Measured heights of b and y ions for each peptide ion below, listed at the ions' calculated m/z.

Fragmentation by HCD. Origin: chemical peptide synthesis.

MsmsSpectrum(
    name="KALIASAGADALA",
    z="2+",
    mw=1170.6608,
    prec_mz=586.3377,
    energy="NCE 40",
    mz_array=[898.499, 203.139, 712.435, 426.307, 655.414, 497.345, 969.536, 313.223, 584.377, 783.472, 200.139, 356.721],
    intensity_array=[100, 48, 46, 43, 36, 33, 31, 30, 26, 24, 11, 7],
    ann=["b10", "y2", "b8", "b4", "b7", "b5", "b11", "b3", "b6", "b9", "b2", "b8(2+)"]
)

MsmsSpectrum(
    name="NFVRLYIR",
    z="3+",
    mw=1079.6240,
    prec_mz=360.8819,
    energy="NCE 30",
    mz_array=[410.264, 360.729, 288.203, 175.119, 483.798, 451.266, 564.350, 226.137, 262.119, 144.605, 517.288, 720.452],
    intensity_array=[100, 73, 36, 28, 26, 24, 16, 1, 1, 1, 1, 1],
    ann=["y6(2+)", "y5(2+)", "y2", "y1", "y7(2+)", "y3", "y4", "y3(2+)", "b2", "y2(2+)", "b4", "y5"]
)

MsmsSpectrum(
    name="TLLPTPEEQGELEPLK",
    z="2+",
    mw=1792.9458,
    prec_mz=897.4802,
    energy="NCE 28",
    mz_array=[634.822, 215.139, 733.872, 1466.737, 1268.637, 790.414, 328.223, 357.250, 147.113, 1369.685, 685.346, 913.499, 1042.542],
    intensity_array=[100, 97, 85, 66, 49, 44, 22, 21, 18, 13, 12, 10, 10],
    ann=["y11(2+)", "b2", "y13(2+)", "y13", "y11", "y14(2+)", "b3", "y3", "y1", "y12", "y12(2+)", "y8", "y9"]
)

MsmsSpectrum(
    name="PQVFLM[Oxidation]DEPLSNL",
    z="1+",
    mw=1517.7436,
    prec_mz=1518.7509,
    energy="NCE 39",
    mz_array=[226.119, 325.187, 472.255, 543.314, 585.340, 333.177, 246.145, 732.375, 847.402],
    intensity_array=[100, 68, 19, 4, 4, 2, 2, 1, 1],
    ann=["b2", "b3", "b4", "y5", "b5", "y3", "y2", "b6", "b7"]
)

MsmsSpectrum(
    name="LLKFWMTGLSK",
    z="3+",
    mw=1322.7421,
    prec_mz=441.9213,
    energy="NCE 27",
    mz_array=[505.298, 549.294, 969.486, 404.250, 605.836, 234.145, 636.339, 822.418, 688.418, 227.175, 253.153, 147.113, 347.229, 502.339, 819.459, 344.713, 410.233, 355.270, 977.528, 460.757, 318.673],
    intensity_array=[100, 61, 53, 51, 49, 36, 32, 27, 19, 15, 13, 10, 9, 8, 8, 4, 3, 3, 3, 1, 1],
    ann=["y5", "y9(2+)", "y8", "y4", "y10(2+)", "y2", "y6", "y7", "b5", "b2", "y5(2+)", "y1", "y3", "b4", "b6", "b5(2+)", "b6(2+)", "b3", "b8", "b7(2+)", "y6(2+)"]
)

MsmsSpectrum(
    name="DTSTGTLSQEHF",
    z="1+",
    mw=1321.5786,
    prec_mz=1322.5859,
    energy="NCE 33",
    mz_array=[303.145, 647.278, 432.188, 918.432, 1157.507, 563.231, 676.315, 1207.559, 861.410, 560.246],
    intensity_array=[100, 44, 25, 14, 13, 12, 9, 8, 8, 7],
    ann=["y2", "y5", "y3", "y8", "b11", "b6", "b7", "y11", "y7", "y4"]
)

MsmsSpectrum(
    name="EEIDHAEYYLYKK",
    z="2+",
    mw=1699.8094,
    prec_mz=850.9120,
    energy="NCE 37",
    mz_array=[987.405, 275.208, 824.342, 1150.469, 695.299, 259.092, 147.113, 624.262, 438.271, 1077.562, 551.355, 607.814, 1006.524, 1263.553, 877.482, 1214.620, 714.419, 1329.647, 665.327, 721.869],
    intensity_array=[100, 82, 69, 68, 56, 56, 51, 49, 43, 38, 24, 20, 19, 19, 18, 15, 14, 11, 7, 4],
    ann=["b8", "y2", "b7", "b9", "b6", "b2", "y1", "b5", "y3", "y8", "y4", "y9(2+)", "y7", "b10", "y6", "y9", "y5", "y10", "y10(2+)", "y11(2+)"]
)

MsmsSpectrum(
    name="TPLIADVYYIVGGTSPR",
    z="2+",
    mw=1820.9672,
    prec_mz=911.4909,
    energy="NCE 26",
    mz_array=[312.192, 1397.706, 1112.573, 574.294, 425.276, 949.510, 1326.669, 673.363, 611.340, 710.408, 786.447, 496.313, 1211.642, 1510.790, 199.108, 517.273, 873.472, 359.204, 272.172, 1036.535, 1149.619, 860.967, 1623.874, 1248.688, 460.251, 175.119, 1305.709, 812.441],
    intensity_array=[100, 93, 93, 58, 58, 56, 52, 42, 41, 38, 34, 29, 24, 24, 21, 17, 14, 11, 11, 10, 9, 9, 8, 5, 4, 2, 2, 1],
    ann=["b3", "y13", "y10", "y6", "b4", "y9", "y12", "y7", "b6", "b7", "y8", "b5", "y11", "y14", "b2", "y5", "b8", "y3", "y2", "b9", "b10", "y16(2+)", "y15", "b11", "y4", "y1", "b12", "y15(2+)"]
)

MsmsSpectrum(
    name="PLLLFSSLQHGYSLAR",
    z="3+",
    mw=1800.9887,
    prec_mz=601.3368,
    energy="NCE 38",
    mz_array=[211.144, 803.416, 666.357, 324.228, 175.119, 931.474, 683.349, 609.815, 402.212, 739.891, 1044.558, 1218.623, 1365.691, 1131.591, 609.336, 446.272, 566.299, 796.433, 437.312, 246.156],
    intensity_array=[100, 62, 59, 44, 36, 36, 34, 19, 18, 15, 14, 13, 12, 11, 11, 10, 9, 8, 6, 5],
    ann=["b2", "y7", "y6", "b3", "y1", "y8", "y12(2+)", "y11(2+)", "y7(2+)", "y13(2+)", "y9", "y11", "y12", "y10", "y5", "y4", "y10(2+)", "y14(2+)", "b4", "y2"]
)